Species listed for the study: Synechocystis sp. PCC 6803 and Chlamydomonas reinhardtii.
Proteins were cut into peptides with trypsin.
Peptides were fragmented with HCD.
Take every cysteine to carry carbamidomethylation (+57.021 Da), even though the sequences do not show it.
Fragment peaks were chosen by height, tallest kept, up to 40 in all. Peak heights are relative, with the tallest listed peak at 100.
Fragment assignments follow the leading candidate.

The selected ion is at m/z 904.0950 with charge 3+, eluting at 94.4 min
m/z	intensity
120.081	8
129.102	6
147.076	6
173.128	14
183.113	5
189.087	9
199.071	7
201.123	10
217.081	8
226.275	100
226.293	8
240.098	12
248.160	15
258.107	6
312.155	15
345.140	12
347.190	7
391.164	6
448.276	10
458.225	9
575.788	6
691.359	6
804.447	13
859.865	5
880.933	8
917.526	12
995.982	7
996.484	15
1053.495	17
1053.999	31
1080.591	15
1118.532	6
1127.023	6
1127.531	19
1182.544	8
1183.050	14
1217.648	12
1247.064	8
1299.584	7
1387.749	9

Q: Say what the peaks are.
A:
248.160	y2 +TK
448.276	y4 +TV
691.359	y6 +QD
804.447	y7 +L
917.526	y8 +I
1080.591	y9 +Y
1217.648	y10 +H
1387.749	y12 +GL
880.933	y15^2+ +DEE
995.982	y17^2+ +TE
1053.495	y18^2+ +D
1127.023	y19^2+ +F
201.123	b2 +LS
458.225	b4 +EQ
1182.544	b20^2+
129.102	y1-H2O
1118.532	y19-NH3^2+
1247.064	y21-NH3^2+
183.113	b2-H2O
312.155	b3-H2O
173.128	a2
189.087	int SE-CO
199.071	int SE-H2O
217.081	int SE
240.098	int EQ-H2O
258.107	int EQ
345.140	int SEQ
391.164	int QFD
120.081	imm F
996.484	y17^2+ isotope
1053.999	y18^2+ isotope
1183.050	b20^2+ isotope

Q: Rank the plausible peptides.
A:
- LSEQFDTEDEEGLHYILQDTVTK, probability 0.99